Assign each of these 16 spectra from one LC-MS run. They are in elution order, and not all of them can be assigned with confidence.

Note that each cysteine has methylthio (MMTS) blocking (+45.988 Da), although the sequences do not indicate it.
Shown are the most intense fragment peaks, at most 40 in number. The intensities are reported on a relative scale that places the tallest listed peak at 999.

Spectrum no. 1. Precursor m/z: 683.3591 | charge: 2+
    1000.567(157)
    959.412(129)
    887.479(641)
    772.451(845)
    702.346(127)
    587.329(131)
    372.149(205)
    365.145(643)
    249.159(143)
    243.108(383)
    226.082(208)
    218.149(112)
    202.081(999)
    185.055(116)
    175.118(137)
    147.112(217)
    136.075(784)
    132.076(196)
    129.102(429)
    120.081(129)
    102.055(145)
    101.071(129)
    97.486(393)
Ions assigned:
y1-H2O	129.102
immonium Y	136.075
y1	147.112
b2-NH3	185.055
b2	202.081
y2	218.149
b3	365.145
y7	772.451
y8	887.479
y9	1000.567
Ranked matches:
- SNYIDPTKDLAK picked at isotope +1 (firm, 99%)
Formula: C60H97N15O21
Theoretical neutral mass: 1363.6983 Da
Intensity explained: 67%
From protein: Protein PET10 (PET10, P36139)
Protein positions: 188-199
Protein's organism: Saccharomyces cerevisiae

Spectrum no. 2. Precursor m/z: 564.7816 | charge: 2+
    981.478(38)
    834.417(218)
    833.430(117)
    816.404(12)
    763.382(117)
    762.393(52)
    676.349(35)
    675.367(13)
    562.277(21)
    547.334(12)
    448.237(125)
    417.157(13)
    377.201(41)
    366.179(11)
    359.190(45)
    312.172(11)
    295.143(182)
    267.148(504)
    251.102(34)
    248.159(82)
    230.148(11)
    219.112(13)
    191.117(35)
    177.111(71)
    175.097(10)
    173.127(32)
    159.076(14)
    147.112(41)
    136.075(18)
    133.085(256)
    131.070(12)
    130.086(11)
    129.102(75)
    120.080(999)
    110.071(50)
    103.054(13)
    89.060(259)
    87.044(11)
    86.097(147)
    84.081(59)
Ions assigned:
immonium K-NH3	84.081
immonium L/I	86.097
immonium F	120.080
y1-H2O	129.102
y1-NH3	130.086
y1	147.112
internal-AS	159.076
internal-FA-CO	191.117
internal-FA	219.112
y2-H2O	230.148
y2	248.159
a2	267.148
b2	295.143
y3-H2O	359.190
b3	366.179
y3	377.201
internal-N[Deamidated]AET	417.157
y4	448.237
y6	676.349
y7	763.382
y8-H2O	816.404
y8	834.417
y9	981.478
Ranked matches:
- FFASLN[Deamidated]AETK (fair, 80%)

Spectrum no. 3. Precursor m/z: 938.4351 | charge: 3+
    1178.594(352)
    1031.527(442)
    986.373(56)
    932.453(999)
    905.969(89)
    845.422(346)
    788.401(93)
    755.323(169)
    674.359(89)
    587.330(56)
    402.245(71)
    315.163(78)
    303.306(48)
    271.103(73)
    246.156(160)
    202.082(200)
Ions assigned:
b2	202.082
y2	246.156
b3	315.163
y4	402.245
y6	587.330
y7	674.359
b8-NH3	755.323
y8	788.401
y9	845.422
y10	932.453
y11	1031.527
y12	1178.594
Ranked matches:
- NSISNANAMN[Deamidated]GSISNSAFVSGNSGQGVAR picked at isotope +1 (fair, 65%)
- NSISNANAMNGSISN[Deamidated]SAFVSGNSGQGVAR picked at isotope +1 (speculative, 10%)
- NSISNAN[Deamidated]AMNGSISNSAFVSGNSGQGVAR picked at isotope +1 (speculative, 5%)
From protein: Protein ECM21 (ECM21, P38167)
Protein positions: 979-1007
Protein's organism: Saccharomyces cerevisiae

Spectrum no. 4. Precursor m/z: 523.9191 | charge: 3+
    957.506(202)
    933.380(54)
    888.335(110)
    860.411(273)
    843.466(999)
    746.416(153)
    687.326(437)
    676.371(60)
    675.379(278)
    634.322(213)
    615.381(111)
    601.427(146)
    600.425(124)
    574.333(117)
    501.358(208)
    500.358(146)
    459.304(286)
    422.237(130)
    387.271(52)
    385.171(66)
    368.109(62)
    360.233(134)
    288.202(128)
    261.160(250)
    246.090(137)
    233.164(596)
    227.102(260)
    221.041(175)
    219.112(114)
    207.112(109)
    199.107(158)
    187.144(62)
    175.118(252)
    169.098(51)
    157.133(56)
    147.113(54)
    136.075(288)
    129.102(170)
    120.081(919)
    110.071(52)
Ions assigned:
immonium F	120.081
internal-PA	169.098
y1	175.118
internal-FA	219.112
internal-AC	221.041
a2	233.164
internal-MN	246.090
b2	261.160
y3	360.233
internal-FAC	368.109
internal-PATD	385.171
y8++	422.237
y4	459.304
y5	574.333
y6	675.379
y7	746.416
y8	843.466
y9	957.506
Ranked matches:
- IFACMNPATDVGKR picked at isotope +1 (firm, 99%)
Formula: C66H109N19O19S3
Theoretical neutral mass: 1567.7309 Da
Intensity explained: 60%
From protein: Midasin (MDN1, Q12019)
Protein positions: 873-886
Protein's organism: Saccharomyces cerevisiae

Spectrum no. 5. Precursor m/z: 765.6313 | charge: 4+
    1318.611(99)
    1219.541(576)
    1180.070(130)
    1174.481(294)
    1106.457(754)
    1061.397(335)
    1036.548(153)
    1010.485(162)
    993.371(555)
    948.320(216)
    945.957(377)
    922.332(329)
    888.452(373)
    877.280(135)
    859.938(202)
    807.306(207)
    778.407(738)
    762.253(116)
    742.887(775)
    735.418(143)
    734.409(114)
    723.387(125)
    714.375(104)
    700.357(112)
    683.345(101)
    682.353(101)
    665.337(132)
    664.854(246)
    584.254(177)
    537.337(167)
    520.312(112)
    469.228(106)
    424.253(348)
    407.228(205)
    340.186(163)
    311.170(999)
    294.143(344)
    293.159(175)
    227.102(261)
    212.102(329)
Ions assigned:
internal-LPE	340.186
internal-PELE	469.228
internal-PELED	584.254
b7-H2O	682.353
b7	700.357
y12++	714.375
y6	723.387
y13++	742.887
y14++	778.407
y15++	859.938
y16++	888.452
y17++	945.957
y18++	1010.485
y21++	1180.070
Ranked matches:
- GLQNSSLPELEDGYAGGYQSLRPSHNLR picked at isotope +1 (good, 90%)
Formula: C131H204N40O45
Theoretical neutral mass: 3057.4904 Da
Intensity explained: 33%
From protein: Vacuolar basic amino acid transporter VSB1 (VSB1, P53273)
Protein positions: 162-189
Protein's organism: Saccharomyces cerevisiae

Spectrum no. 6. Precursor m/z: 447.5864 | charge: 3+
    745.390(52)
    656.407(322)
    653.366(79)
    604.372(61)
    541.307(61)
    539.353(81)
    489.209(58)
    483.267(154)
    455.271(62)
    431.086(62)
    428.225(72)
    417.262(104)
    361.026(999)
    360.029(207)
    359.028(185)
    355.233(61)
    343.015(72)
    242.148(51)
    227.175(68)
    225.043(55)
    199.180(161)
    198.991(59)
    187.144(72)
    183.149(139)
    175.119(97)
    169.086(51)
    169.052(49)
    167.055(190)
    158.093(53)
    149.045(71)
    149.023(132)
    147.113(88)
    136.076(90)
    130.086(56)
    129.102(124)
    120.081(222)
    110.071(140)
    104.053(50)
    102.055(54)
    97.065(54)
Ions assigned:
immonium H	110.071
immonium F	120.081
y1-H2O	129.102
y1-NH3	130.086
y1	147.113
y4	428.225
a4	455.271
b4	483.267
y5	541.307
b6	653.366
y7	745.390
Ranked matches:
- [Carbamyl]-RPSVIGFLSGHK (fair, 65%)

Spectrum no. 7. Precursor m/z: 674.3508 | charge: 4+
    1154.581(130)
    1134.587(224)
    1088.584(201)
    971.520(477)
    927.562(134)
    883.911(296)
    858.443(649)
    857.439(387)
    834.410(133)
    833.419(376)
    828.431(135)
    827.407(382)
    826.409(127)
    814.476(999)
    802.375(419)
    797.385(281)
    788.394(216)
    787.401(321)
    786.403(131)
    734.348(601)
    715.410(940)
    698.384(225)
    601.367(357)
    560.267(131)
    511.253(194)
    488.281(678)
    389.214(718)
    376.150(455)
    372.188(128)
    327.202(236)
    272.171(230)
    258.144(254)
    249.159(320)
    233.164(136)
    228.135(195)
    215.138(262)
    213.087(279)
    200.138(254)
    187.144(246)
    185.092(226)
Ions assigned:
internal-NL-CO	200.138
internal-NL	228.135
y2-NH3	258.144
internal-LVN	327.202
y3-NH3	372.188
y3	389.214
y4	488.281
y5	601.367
y6-NH3	698.384
y6	715.410
b13++	802.375
y7	814.476
b14++	883.911
y8	927.562
b9	1154.581
Ranked matches:
- KHFDQQKELYGDNYLVNLVNQK picked at isotope +1 (good, 90%)
Formula: C121H185N33O37
Theoretical neutral mass: 2692.3609 Da
Intensity explained: 46%
From protein: Phosphatidylinositol-3-phosphatase SAC1 (SAC1, P32368)
Protein positions: 287-308
Protein's organism: Saccharomyces cerevisiae

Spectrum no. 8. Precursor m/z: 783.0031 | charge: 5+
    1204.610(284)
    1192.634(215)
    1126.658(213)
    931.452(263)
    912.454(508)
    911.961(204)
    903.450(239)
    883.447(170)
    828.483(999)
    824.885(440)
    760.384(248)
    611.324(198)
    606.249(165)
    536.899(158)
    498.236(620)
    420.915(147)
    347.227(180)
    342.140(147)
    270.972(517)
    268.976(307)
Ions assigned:
y3	347.227
b13++	760.384
b14++	824.885
y15++	883.447
y16-NH3++	903.450
y16++	911.961
b16++	931.452
y10	1192.634
Ranked matches:
- IKTYHSSEPAYIEEVNLIGDESNKFQELQTVSIK picked at isotope +1 (tentative, 60%)

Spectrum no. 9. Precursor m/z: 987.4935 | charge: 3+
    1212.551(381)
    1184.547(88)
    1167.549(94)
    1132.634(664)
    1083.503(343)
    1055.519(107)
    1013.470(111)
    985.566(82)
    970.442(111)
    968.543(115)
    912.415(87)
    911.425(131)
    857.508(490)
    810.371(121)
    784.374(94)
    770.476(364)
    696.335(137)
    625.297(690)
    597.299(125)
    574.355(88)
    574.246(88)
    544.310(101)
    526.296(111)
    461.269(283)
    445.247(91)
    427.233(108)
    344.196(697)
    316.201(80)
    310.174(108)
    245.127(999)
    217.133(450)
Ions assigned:
y4	461.269
b6	574.246
y5	574.355
y7	770.476
y8	857.508
y9-NH3	968.543
b10	970.442
y9	985.566
y10	1132.634
Ranked matches:
- TPSSSNPLADSQVNSDNIFQSPVLSNLK picked at isotope +1 (good, 85%)
Formula: C126H203N35O47
Theoretical neutral mass: 2958.4571 Da
Intensity explained: 30%
From protein: Glucan endo-1,3-beta-D-glucosidase 2 (ACF2, Q12168)
Protein positions: 58-85
Protein's organism: Saccharomyces cerevisiae

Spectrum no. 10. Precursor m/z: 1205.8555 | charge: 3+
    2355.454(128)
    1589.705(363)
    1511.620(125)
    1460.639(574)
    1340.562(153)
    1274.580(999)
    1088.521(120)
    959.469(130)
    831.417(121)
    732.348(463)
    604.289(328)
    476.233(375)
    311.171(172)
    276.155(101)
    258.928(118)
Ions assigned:
y2	276.155
b3-H2O	311.171
y4	476.233
y5	604.289
y6	732.348
y7	831.417
y8	959.469
y9	1088.521
y11	1274.580
y12	1460.639
b13	1511.620
y13	1589.705
Ranked matches:
- NLTEESDVWDHNAWDNVEWGEEQVQQAEEK picked at isotope +1 (fair, 75%)
- NLTEESDVWDHNAWDN[Deamidated]VEWGEEQVQQAEEK (speculative, 10%)
From protein: tRNA(Thr) (cytosine(32)-N(3))-methyltransferase (ABP140, Q08641)
Protein positions: 345-374
Protein's organism: Saccharomyces cerevisiae

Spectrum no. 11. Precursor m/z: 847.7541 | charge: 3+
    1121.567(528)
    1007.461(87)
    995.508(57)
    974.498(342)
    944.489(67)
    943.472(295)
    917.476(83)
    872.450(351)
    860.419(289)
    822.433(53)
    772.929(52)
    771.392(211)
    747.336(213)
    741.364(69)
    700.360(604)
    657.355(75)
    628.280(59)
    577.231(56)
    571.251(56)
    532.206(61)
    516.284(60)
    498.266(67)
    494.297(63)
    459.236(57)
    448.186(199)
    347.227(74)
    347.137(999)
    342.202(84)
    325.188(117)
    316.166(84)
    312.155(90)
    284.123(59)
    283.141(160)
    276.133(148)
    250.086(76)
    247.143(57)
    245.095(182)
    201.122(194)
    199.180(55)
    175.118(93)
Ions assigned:
y3	347.227
y7++	459.236
y4	494.297
internal-PYYF	571.251
b5	577.231
y5	657.355
b7	747.336
b8	860.419
y7	917.476
y8	974.498
y9	1121.567
Ranked matches:
- SKDDMGLIFQANVFGPYYFISK picked at isotope +1 (fair, 75%)
- SKDDMGLIFQAN[Deamidated]VFGPYYFISK (speculative, 10%)
From protein: 3-keto-steroid reductase ERG27 (ERG27, Q12452)
Protein positions: 142-163
Protein's organism: Saccharomyces cerevisiae

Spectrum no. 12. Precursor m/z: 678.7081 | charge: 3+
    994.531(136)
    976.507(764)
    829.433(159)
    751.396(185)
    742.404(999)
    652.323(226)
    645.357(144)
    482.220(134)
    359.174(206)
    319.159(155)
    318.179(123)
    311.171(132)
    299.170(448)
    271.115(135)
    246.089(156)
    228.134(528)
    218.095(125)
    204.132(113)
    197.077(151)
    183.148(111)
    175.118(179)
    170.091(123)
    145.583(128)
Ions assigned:
b2	228.134
b3	299.170
internal-AFV	318.179
y6	645.357
y7	742.404
y8	829.433
y9	976.507
Ranked matches:
- LNAIAFVNTIFSPPQVSSK picked at isotope +1 (good, 90%)
Formula: C94H149N23O27
Theoretical neutral mass: 2032.0993 Da
Intensity explained: 57%
From protein: E3 ubiquitin-protein ligase TOM1 (TOM1, Q03280)
Protein positions: 299-317
Protein's organism: Saccharomyces cerevisiae

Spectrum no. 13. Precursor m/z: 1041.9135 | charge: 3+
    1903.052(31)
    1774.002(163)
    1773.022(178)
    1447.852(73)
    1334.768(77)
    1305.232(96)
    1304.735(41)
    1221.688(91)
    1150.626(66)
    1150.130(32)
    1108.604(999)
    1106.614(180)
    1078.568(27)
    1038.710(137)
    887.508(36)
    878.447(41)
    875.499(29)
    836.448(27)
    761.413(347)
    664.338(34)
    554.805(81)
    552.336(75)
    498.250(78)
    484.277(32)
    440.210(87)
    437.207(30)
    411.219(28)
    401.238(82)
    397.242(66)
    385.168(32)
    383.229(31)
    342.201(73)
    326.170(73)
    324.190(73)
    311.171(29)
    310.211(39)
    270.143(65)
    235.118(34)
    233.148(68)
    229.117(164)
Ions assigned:
b2	229.117
internal-PH	235.118
internal-PVL	310.211
b3-H2O	324.190
internal-PLD	326.170
b3	342.201
internal-SPVL	397.242
b4-H2O	411.219
internal-PN[Deamidated]VQ	440.210
b5-H2O	498.250
internal-PLDIL	552.336
y10++	554.805
y7	761.413
y20++	1106.614
y10	1108.604
y21++	1150.130
y21++ 13C	1150.626
y11	1221.688
y24++	1304.735
y24++ 13C	1305.232
y12	1334.768
y13	1447.852
y16	1773.022
b18	1903.052
Ranked matches:
- EVLSSPVLSPN[Deamidated]VQPLDILIPHLPSTSLTR (speculative, 35%)
- EVLSSPVLSPNVQ[Deamidated]PLDILIPHLPSTSLTR (speculative, 5%)

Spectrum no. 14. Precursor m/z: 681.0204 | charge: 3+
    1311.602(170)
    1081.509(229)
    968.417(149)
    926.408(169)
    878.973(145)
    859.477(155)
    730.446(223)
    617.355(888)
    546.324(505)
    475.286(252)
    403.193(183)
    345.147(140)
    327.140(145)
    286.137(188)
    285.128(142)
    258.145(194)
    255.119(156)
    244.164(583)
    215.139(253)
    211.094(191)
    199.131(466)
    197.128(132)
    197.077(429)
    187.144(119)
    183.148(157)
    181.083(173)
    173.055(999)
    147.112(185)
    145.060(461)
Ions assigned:
a1	145.060
y1	147.112
b1	173.055
internal-LT-CO	187.144
internal-LT-H2O	197.128
internal-LT	215.139
a2	258.145
b2	286.137
y4	475.286
y5	546.324
y6	617.355
y7	730.446
y8	859.477
b8	968.417
b9	1081.509
b11	1311.602
Ranked matches:
- [Carbamyl]-ELESSIHELTEIAASLQK (good, 90%)
Formula: C87H145N23O33
Theoretical neutral mass: 2040.0375 Da
Precursor error: +0.9 ppm
Intensity explained: 62%
From protein: Transcriptional activator of sulfur metabolism MET4 (MET4, P32389)
Protein positions: 613-630
Protein's organism: Saccharomyces cerevisiae

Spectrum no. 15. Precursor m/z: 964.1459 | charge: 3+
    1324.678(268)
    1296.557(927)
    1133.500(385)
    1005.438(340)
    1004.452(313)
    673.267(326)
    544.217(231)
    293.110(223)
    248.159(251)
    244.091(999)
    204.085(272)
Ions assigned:
b2	244.091
y2	248.159
internal-YE	293.110
y4	544.217
y5	673.267
y8	1004.452
y9	1133.500
y10	1296.557
Ranked matches:
- DQPLIRPINSSASTLYEFALECFTK picked at isotope +1 (good, 90%)
Formula: C129H201N31O40S2
Theoretical neutral mass: 2888.4089 Da
Intensity explained: 81%
From protein: Long-chain-fatty-acid--CoA ligase 4 (FAA4, P47912)
Protein positions: 28-52
Protein's organism: Saccharomyces cerevisiae

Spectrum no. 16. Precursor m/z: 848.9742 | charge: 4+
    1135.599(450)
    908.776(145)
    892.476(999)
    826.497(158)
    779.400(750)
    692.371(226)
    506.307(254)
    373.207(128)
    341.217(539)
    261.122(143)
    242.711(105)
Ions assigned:
internal-PY	261.122
b3	341.217
internal-ITSA	373.207
y4	506.307
y6	692.371
y7	779.400
b8	826.497
y8	892.476
y11	1135.599
Ranked matches:
- NILITSALPYVNNVPHLGNIIGSVLSADIFAR picked at isotope +1 (tentative, 55%)

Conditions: Sample organism: Saccharomyces cerevisiae. The study tests an affinity resin built from a high-affinity ubiquitin-binding domain (OtUBD) for enriching ubiquitylated proteins from budding yeast lysates. One experiment compares OtUBD resin with a control resin under native and denaturing lysis. A second compares OtUBD-enriched ubiquitylomes of wild-type yeast with E3 ligase deletion strains (bre1Δ, pib1Δ) by label-free quantitation. Experimental condition: material: whole cell lysate, affinity pulldown eluate; medium: YPD; time: mid-exponential phase. The enzyme used for digestion was trypsin. Acquired on Q Exactive.